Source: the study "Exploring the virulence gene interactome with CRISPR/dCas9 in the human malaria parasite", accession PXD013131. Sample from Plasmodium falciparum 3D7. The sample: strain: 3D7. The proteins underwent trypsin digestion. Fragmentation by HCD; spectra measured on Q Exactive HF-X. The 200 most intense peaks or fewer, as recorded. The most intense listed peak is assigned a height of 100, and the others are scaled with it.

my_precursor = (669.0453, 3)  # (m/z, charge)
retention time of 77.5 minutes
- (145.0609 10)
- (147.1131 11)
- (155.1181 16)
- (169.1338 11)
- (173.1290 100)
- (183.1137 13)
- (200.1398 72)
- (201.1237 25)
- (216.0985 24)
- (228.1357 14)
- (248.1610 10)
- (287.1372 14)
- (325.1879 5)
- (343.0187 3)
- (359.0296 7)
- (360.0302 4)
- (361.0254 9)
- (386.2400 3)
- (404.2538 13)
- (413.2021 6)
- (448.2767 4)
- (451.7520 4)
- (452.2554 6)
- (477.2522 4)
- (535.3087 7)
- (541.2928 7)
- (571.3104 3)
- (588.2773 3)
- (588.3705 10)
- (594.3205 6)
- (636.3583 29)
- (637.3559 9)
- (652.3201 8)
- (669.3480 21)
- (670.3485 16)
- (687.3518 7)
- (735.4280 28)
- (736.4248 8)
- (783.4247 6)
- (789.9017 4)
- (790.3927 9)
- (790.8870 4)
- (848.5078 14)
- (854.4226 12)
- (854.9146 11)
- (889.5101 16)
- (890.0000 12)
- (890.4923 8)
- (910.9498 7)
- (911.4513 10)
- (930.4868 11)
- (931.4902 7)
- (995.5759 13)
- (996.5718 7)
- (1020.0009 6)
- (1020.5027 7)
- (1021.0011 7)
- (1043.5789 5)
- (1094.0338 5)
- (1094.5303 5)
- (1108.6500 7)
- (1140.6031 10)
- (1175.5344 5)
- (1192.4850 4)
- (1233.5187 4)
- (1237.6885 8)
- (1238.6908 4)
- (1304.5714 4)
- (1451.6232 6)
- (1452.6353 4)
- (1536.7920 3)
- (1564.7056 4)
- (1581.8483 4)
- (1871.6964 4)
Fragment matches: 147.1131 [y1 +K], 248.1610 [y2 +T], 448.2767 [y4 +SL], 535.3087 [y5 +S], 636.3583 [y6 +T], 735.4280 [y7 +V], 848.5078 [y8 +I], 995.5759 [y9 +F], 1108.6500 [y10 +I], 1237.6885 [y11 +E], 889.5101 [y16²⁺], 228.1357 [b2 +NL], 325.1879 [b3 +P], 1140.6031 [b10-NH3], 200.1398 [a2], 413.2021 [internal PVSE], 637.3559 [y6 13C], 736.4248 [y7 13C], 996.5718 [y9 13C], 1238.6908 [y11 13C]
Rank 1: NLPVSEKEIFIVTSSLTK (confidence 99%)
PTMs: none | Chemical formula: C91H153N21O29 | Calculated monoisotopic mass: 2004.1143 Da | Mass error: -0.1 ppm | Cleavages seen: 12 of 17 | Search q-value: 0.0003 | Protein's organism: Plasmodium falciparum